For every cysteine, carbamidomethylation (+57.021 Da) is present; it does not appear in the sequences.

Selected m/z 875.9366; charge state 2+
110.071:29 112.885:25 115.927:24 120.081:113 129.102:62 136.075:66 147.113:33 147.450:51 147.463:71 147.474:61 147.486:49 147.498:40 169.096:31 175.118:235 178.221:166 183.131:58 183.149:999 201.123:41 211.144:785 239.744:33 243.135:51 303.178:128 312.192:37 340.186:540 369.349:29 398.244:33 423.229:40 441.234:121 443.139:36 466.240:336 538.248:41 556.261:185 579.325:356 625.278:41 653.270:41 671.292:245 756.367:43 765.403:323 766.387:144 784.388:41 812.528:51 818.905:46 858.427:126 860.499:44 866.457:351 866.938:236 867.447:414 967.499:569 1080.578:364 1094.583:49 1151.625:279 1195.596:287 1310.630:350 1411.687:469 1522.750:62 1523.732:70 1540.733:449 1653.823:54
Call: PLETDDLTTWLYQR [firm, 99%]
Modifications: none; Elemental formula: C79H119N19O26; Mass error: +0.7 ppm; Intensity explained: 81%; Backbone bonds with an ion: 13 of 13; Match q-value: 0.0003; Observed mass: 1749.859 Da; Order taken from the database: none
Identified fragments:
Imm-Y 136.08
y1 175.12
a2 183.15
b2 211.14
int(LE) 243.14
y2 303.18
a3 312.19
b3 340.19
b4-H2O 423.23
b4 441.23
y3 466.24
b5-H2O 538.25
b5 556.26
y4 579.33
b6-H2O 653.27
b6 671.29
y5 765.40
y13-NH3(2+) 818.91
y6 866.46
precursor-H2O(2+) 866.94
precursor-H2O(2+) M+1 867.45
y7 967.50
y8 1080.58
y9 1195.60
y10 1310.63
y11 1411.69
y12 1540.73
y13 1653.82

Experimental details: The sample: run type: standard; material: synthetic tryptic peptide pool. MS/MS on Orbitrap Fusion ETD, fragmentation by HCD. The peptides are synthetic standards.